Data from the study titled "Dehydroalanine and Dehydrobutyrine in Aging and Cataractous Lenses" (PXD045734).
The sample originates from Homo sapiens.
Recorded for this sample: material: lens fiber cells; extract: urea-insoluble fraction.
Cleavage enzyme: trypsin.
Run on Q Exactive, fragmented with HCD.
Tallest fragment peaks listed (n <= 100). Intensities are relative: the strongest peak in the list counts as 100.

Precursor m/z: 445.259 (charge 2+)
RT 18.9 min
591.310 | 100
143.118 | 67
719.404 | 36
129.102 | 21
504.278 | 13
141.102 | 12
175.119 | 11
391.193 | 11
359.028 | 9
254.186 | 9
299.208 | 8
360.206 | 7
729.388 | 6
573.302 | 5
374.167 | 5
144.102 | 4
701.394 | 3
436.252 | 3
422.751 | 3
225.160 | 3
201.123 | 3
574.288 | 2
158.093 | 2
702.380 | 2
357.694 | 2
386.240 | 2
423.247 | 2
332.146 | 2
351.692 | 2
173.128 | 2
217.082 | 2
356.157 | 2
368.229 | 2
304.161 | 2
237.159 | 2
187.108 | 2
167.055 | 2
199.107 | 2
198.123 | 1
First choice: (cam)-LKSISER, probable
Modified residues: carbamidomethylation on the N-terminus
Chemical formula: C37H68N12O13
Calculated mass: 888.5029 Da
Matched intensity: 78%
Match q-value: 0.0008
Observed mass: 888.503 Da
Residues the ladder does not order: none
Marked peaks: 175.119 = y1; 304.161 = y2; 391.193 = y3; 504.278 = y4; 591.310 = y5; 719.404 = y6; 360.206 = y6++; 299.208 = b2; 386.240 = b3; 158.093 = y1-NH3; 374.167 = y3-NH3; 573.302 = y5-H2O; 574.288 = y5-NH3; 701.394 = y6-H2O; 702.380 = y6-NH3; 351.692 = y6-NH3++; 368.229 = b3-H2O; 143.118 = a1; 436.252 = prec-H2O++; 173.128 = int. SI-CO; 201.123 = int. SI; 217.082 = int. SE